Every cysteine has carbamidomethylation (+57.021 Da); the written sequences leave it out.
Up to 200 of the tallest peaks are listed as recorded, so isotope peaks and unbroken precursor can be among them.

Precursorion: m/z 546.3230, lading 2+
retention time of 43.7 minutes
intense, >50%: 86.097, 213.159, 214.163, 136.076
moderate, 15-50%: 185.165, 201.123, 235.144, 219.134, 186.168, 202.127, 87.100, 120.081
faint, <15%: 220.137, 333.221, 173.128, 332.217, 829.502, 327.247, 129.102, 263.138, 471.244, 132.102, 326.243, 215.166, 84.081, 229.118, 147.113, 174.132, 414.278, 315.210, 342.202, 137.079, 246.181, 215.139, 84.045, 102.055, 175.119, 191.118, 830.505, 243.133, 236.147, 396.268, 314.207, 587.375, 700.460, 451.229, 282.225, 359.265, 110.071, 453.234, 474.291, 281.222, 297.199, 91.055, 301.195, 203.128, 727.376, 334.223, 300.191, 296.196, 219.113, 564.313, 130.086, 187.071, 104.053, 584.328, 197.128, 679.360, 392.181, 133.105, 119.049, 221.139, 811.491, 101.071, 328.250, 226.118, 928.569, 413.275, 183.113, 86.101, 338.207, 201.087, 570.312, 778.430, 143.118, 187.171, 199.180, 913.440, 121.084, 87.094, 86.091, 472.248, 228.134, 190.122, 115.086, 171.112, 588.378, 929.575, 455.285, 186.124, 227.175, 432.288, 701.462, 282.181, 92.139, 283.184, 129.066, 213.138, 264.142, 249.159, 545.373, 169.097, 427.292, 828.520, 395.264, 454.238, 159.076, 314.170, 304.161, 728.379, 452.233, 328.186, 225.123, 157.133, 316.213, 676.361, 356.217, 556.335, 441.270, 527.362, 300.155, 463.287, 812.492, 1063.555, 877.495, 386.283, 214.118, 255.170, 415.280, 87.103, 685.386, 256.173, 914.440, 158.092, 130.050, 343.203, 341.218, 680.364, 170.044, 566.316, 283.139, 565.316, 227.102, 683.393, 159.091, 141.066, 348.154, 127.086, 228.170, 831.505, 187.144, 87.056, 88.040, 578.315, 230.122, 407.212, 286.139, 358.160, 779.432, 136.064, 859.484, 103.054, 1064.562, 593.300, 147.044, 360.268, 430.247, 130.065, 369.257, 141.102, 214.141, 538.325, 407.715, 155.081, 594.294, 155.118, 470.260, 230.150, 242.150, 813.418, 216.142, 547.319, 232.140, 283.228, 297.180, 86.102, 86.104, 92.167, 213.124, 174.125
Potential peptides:
* YVEILN(deam)IVK (0.98)
Modified residues: deamidation on N6; Bond coverage: 8 of 8; From protein: Caffeyl-CoA reductase-Etf complex subunit CarE (etfA, C7G573); Protein positions: 208-216; Neutral mass: 1090.631 Da
Fragment annotation:
mz,ion
147.11,y1
246.18,y2
359.27,y3
474.29,y4
587.38,y5
700.46,y6
829.50,y7
928.57,y8
263.14,b2
392.18,b3
129.10,y1-H2O
130.09,y1-NH3
228.17,y2-H2O
811.49,y7-H2O
235.14,a2
328.19,internal N(deam)IV
338.21,internal EIL-H2O
342.20,internal VEI
356.22,internal EIL
441.27,internal LN(deam)IV
455.29,internal VEIL
471.24,internal EILN(deam)
84.05,E-H2O immonium
84.08,K-NH3 immonium
86.10,L/I immonium
102.06,E immonium
136.08,Y immonium
137.08,Y immonium iso1
236.15,a2 iso1
264.14,b2 iso1
343.20,internal VEI iso1
360.27,y3 iso1
472.25,internal EILN(deam) iso1
588.38,y5 iso1
701.46,y6 iso1
812.49,y7-H2O iso1
830.51,y7 iso1
831.51,y7 iso2
929.58,y8 iso1

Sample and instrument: The origin of the sample is Roseburia intestinalis L1-82. Experimental condition: strain: L1-82; genome: PRJNA30005; medium: YCFA with 0.5% glucose; time: mid-exponential phase. The peptides result from digestion with trypsin. Recorded with HCD fragmentation (instrument: Q Exactive).